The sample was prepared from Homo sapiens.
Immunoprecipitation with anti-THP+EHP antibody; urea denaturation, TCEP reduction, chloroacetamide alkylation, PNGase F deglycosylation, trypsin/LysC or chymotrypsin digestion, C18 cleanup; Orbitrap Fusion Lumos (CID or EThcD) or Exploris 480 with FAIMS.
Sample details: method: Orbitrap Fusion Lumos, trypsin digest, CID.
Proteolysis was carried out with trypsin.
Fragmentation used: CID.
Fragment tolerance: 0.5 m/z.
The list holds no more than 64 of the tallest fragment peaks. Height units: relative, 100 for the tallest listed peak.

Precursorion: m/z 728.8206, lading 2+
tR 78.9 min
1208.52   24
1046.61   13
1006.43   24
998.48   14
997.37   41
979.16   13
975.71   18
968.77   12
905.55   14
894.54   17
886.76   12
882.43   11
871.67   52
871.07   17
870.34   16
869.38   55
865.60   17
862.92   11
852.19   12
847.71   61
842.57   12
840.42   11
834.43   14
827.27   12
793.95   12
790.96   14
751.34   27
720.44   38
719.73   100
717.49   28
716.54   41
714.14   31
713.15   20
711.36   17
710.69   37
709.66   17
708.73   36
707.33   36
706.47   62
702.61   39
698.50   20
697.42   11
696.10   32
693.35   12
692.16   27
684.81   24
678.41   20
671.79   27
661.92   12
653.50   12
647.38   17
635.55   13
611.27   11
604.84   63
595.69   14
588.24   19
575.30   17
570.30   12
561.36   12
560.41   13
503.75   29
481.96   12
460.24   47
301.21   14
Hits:
1. TFSDHYMDWVR: high, 99%
Modified residues: none
Molecular formula: C66H89N17O19S
Calculated mass: 1455.6241 Da
Intensity explained: 40%
Cleavages seen: 7 of 10
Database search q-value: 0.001
Order not fixed by the main ion series: S3-D4, W9-R11
Peak labels:
m/z 460.24: y3
m/z 503.75: y7^2+
m/z 570.30: b5-18
m/z 575.30: y4
m/z 588.24: b5
m/z 604.84: y9^2+
m/z 678.41: y10^2+
m/z 706.47: y5
m/z 707.33: y5 isotope
m/z 719.73: parent-18^2+
m/z 751.34: b6
m/z 869.38: y6
m/z 870.34: y6 isotope
m/z 882.43: b7
m/z 997.37: b8
m/z 998.48: b8 isotope
m/z 1006.43: y7
m/z 1208.52: y9